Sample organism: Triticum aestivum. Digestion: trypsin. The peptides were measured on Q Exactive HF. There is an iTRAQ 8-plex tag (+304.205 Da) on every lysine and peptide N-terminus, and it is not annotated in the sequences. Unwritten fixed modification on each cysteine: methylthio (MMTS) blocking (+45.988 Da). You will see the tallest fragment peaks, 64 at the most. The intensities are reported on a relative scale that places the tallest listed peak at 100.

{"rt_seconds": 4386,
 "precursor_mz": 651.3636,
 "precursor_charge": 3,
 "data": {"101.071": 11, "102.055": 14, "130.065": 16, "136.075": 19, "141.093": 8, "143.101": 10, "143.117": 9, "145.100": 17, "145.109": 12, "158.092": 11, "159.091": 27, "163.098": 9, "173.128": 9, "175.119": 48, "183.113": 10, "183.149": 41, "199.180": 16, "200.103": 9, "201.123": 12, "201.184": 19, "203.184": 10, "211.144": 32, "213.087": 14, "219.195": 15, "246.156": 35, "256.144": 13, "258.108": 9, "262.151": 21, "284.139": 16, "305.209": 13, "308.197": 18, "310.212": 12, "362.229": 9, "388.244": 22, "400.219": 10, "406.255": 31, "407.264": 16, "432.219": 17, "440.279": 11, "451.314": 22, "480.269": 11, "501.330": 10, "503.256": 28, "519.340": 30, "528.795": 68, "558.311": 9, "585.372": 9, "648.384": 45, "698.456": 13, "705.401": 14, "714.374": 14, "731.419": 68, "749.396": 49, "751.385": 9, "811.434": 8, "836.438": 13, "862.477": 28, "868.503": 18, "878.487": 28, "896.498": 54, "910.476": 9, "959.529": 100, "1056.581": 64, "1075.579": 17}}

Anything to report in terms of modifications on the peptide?
No, there is none to report.

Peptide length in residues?
It has 15 residues.

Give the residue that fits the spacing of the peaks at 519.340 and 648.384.
They sit 129.044 apart, and that matches glutamate (E) (residue mass 129.043).

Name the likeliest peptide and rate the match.
TIETFPPIVFAGEAR (99%)

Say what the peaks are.
102.055 = imm. E, 158.092 = y1-NH3+, 175.119 = y1+, 183.149 = int PI-CO, 211.144 = int PI, 246.156 = y2+, 258.108 = int AGE, 305.209 = intact tag, 308.197 = int PPI, 310.212 = int PIV, 406.255 = b1+, 407.264 = int PPIV, 432.219 = y4+, 480.269 = y9++, 501.330 = b2-H2O+, 503.256 = y5+, 519.340 = b2+, 528.795 = y10++, 648.384 = b3+, 731.419 = b4-H2O+, 749.396 = y7+, 862.477 = y8+, 868.503 = a5+, 878.487 = b5-H2O+, 896.498 = b5+, 959.529 = y9+, 1056.581 = y10+